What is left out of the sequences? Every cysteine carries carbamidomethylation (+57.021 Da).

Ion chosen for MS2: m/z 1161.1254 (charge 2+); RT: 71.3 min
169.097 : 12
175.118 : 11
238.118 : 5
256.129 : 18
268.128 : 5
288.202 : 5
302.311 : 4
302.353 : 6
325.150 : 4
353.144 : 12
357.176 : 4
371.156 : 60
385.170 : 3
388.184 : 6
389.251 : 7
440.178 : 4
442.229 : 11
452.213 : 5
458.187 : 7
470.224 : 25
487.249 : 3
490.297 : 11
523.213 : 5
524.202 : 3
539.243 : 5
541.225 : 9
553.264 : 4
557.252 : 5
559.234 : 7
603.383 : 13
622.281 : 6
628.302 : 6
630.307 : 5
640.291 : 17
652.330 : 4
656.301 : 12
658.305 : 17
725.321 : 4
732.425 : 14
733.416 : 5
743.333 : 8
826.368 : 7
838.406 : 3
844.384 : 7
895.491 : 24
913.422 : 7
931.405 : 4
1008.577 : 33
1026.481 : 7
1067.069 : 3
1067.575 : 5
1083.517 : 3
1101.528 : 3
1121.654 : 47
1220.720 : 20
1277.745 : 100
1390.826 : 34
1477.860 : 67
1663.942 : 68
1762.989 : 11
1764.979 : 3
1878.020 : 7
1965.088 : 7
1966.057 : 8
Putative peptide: TSPASDVWSLGVILYELTTLR (99%)
Molecular formula: C106H169N25O33
Calculated mass: 2320.2315 Da
Precursor neutral mass: 2320.236 Da
Residues the ladder does not order: T1-S2, P3-A4
Assignments:
int PA: 169.097
y1: 175.118
int SPA-18: 238.118
int SPA: 256.129
b3-18: 268.128
y2: 288.202
b4: 357.176
int PASD: 371.156
y3: 389.251
int PASDV: 470.224
y4: 490.297
b6-18: 541.225
b6: 559.234
y5: 603.383
a7: 630.307
b7-18: 640.291
int PASDVW: 656.301
b7: 658.305
y6: 732.425
b8-18: 826.368
b8: 844.384
y7: 895.491
b9: 931.405
y8: 1008.577
b10-18: 1026.481
y19^2+: 1067.069
y19^2+ M+1: 1067.575
b11-18: 1083.517
b11: 1101.528
y9: 1121.654
y10: 1220.720
y11: 1277.745
y12: 1390.826
y13: 1477.860
y14: 1663.942
y15: 1762.989
y16: 1878.020
y17: 1965.088

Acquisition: Sample: Giardia duodenalis assemblage B. Sample conditions: strain: WBC6; material: trophozoites; genotype: wild type (untransfected); medium: modified TYI-S-33. Protease used: trypsin. MS instrument: Q Exactive HF | fragmentation: HCD.